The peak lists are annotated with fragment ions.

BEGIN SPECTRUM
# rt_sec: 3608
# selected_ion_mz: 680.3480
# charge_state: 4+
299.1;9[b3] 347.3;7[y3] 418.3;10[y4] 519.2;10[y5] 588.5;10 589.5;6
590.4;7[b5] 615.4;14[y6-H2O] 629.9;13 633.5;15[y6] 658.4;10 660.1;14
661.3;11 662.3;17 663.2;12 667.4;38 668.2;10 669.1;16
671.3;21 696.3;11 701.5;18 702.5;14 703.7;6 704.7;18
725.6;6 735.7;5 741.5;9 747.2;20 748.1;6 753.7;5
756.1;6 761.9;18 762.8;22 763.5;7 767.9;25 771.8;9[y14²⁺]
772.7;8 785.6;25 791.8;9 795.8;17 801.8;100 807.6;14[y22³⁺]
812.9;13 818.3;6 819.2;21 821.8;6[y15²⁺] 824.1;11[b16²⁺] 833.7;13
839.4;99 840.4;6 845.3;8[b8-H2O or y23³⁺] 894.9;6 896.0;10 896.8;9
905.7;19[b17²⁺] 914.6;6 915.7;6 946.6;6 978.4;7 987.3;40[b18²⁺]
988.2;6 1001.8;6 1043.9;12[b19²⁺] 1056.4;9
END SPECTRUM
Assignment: GQIYQSADTLVGVGKEYYINTAATR (99%)
Formula: C120H188N32O40
Error: -1.2 ppm

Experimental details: enzyme=trypsin. Acquisition: CID on LTQ Orbitrap Velos. Fragment masses are of low resolution, good to about 0.5 m/z.